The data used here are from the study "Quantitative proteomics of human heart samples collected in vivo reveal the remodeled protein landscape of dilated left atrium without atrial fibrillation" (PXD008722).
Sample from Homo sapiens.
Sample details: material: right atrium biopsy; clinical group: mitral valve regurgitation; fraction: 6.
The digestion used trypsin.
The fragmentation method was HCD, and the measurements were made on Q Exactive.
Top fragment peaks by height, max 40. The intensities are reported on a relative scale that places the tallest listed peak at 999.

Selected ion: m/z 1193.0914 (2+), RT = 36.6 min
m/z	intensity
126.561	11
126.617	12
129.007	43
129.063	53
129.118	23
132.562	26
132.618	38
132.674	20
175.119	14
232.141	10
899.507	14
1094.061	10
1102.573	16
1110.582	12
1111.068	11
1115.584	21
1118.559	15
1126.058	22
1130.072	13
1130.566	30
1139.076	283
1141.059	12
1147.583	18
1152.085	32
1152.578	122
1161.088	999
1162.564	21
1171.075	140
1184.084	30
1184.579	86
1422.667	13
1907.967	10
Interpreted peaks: y1+ +R 175.119 | y2+ +G 232.141 | y19++ 1094.061 | b12+ 1422.667 | y9-CH4SO+ 899.507 | y10-NH3+ 1102.573 | p-CH4SO++ 1161.088 | p-H2O++ 1184.084 | p-NH3++ 1184.579
Assignment: TPLC[Carbamidomethyl]GHC[Carbamidomethyl]NNVIRGPFLVAM[Oxidation]GR
Assignment confidence: tentative, 60%
Observed mass: 2384.168 Da